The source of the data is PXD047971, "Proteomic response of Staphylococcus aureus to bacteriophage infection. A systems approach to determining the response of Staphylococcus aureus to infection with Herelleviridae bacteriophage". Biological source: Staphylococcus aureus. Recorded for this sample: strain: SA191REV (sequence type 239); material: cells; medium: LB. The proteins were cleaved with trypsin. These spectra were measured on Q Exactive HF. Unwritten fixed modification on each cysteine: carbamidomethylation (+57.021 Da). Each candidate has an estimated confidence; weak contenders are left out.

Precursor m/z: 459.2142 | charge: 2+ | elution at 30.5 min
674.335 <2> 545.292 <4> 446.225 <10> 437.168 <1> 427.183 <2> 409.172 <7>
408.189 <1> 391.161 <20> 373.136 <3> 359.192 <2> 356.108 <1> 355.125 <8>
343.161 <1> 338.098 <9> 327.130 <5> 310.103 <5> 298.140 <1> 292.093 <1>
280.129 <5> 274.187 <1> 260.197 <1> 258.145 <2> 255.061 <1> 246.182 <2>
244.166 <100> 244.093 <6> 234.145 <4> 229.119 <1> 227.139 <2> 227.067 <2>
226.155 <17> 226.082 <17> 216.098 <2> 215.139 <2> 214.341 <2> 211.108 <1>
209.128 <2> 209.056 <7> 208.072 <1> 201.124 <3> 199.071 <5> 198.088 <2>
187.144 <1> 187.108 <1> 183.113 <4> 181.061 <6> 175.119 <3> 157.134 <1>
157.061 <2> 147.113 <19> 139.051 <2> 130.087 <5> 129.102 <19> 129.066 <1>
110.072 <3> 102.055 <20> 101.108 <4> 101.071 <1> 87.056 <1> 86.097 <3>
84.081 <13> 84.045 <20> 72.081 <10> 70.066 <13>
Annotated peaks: 244.166 -> y2 | 102.055 -> a1 | 84.045 -> Imm-E-H2O | 147.113 -> y1 | 129.102 -> y1-H2O | 226.155 -> y2-H2O | 226.082 -> b2-H2O | 70.066 -> Imm-P | 84.081 -> Imm-K-NH3 | 446.225 -> y4 | 72.081 -> Imm-V | 355.125 -> b3-H2O | 244.093 -> b2 | 130.087 -> y1-NH3 | 545.292 -> y5 | 101.108 -> Imm-K | 373.136 -> b3 | 201.124 -> internal EV-CO | 227.139 -> y2-NH3 | 227.067 -> b2-NH3 | 216.098 -> a2 | 674.335 -> y6 | 359.192 -> y3 | 211.108 -> internal EV-H2O | 229.119 -> internal EV | 187.108 -> internal VS | 343.161 -> internal NEV | 356.108 -> b3-NH3 | 87.056 -> Imm-N
What it could be:
1. ENEVSDPK (confidence 99%)
Modified residues: none; Cleavages seen: 6 of 7; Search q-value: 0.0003; From protein: Cell division protein FtsA (ftsA, P63764); Location: 136-143; Protein's organism: Staphylococcus aureus